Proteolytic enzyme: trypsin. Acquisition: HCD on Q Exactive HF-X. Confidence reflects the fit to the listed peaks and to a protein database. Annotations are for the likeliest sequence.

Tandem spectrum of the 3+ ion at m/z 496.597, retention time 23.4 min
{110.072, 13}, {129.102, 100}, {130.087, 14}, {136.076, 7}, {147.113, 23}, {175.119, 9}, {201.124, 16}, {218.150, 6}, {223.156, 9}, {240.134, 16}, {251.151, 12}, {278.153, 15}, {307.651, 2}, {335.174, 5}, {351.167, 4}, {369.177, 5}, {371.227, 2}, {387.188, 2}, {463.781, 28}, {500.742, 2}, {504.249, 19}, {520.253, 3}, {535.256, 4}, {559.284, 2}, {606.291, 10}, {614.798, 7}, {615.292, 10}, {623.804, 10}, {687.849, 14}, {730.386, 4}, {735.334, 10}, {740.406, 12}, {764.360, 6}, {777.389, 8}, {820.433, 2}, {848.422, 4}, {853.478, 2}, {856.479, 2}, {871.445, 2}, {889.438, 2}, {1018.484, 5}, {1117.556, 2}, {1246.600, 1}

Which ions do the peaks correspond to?
147.113 y1 +K, 278.153 y2 +M, 504.249 y4 +PE, 889.438 y7 +EKQ, 1018.484 y8 +E, 1117.556 y9 +V, 559.284 y9++, 1246.600 y10 +E, 623.804 y10++, 687.849 y11++ +K, 371.227 b3 +IKE, 856.479 b7, 129.102 y1-H2O, 130.087 y1-NH3, 307.651 y5-H2O++, 500.742 y8-H2O++, 614.798 y10-H2O++, 369.177 int(EEK-H2O), 387.188 int(EEK)

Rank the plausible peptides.
IKEVEEKQPEMK - 99%